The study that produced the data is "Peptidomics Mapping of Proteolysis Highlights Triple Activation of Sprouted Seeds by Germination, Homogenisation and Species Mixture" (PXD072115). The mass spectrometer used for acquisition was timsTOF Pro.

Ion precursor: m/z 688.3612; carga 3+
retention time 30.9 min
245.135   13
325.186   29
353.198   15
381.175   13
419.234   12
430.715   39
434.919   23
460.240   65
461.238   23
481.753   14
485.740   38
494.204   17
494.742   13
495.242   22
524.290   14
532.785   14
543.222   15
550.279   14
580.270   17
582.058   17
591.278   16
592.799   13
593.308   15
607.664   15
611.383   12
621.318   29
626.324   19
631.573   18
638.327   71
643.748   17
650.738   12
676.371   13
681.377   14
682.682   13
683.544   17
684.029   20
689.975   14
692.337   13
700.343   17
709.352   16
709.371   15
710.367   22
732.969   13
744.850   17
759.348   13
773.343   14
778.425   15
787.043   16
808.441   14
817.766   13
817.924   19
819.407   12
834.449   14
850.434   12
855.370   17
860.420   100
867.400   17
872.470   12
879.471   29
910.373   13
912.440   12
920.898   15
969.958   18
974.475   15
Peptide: AVAPGPVWTPVQPATMPSEK (prob. 0.90)
Modifications: none; Chemical formula: C94H147N23O27S; Mass error: +2.9 ppm; Matched intensity: 36%; Bonds covered: 7 of 19; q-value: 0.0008; Source protein: NADPH-dependent aldehyde reductase 1, chloroplastic-like (LOC101505375, A0A1S2YP40); Residues: 224-243; Protein's organism: Cicer arietinum; Specificity: one end was not made by the enzyme; Order taken from the database: A1-W8, P10-V11, P13-A14, P17-K20
Labelled peaks: 860.42 = y(8); 638.33 = PGPVWT internal; 460.24 = y(4); 430.72 = y(8)^2; 485.74 = y(9)-H2O^2; 325.19 = PVQ internal; 879.47 = b(9); 591.28 = y(5); 778.43 = b(8); 682.68 = p-NH3^3; 494.74 = y(9)^2; 592.80 = y(11)^2; 692.34 = y(6)